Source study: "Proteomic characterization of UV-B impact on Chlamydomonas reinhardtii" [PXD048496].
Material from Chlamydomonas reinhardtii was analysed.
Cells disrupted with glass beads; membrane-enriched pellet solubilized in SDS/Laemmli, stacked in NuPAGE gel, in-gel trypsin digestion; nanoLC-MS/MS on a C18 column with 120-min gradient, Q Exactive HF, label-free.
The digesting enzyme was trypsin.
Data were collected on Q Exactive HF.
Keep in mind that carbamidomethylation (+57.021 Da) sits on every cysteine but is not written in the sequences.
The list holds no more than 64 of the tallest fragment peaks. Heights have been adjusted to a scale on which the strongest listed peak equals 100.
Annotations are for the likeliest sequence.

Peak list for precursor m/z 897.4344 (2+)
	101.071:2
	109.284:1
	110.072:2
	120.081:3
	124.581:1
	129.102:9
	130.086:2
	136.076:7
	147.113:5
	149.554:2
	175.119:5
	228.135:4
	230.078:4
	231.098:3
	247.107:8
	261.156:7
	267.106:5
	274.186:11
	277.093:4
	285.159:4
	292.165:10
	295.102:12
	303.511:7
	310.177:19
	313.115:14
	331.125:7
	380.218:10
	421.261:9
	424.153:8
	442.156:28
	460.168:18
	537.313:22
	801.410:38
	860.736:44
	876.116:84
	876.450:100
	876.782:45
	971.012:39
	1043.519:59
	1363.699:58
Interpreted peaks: 147.113 -> y1, 310.177 -> y2, 801.410 -> y7, 230.078 -> b2, 331.125 -> b3, 460.168 -> b4, 129.102 -> y1-H2O, 130.086 -> y1-NH3, 292.165 -> y2-H2O, 313.115 -> b3-H2O, 442.156 -> b4-H2O, 120.081 -> imm F, 136.076 -> imm Y
Possible identities:
1) [Formyl]-NSTEYKLETFGSVYK - 40%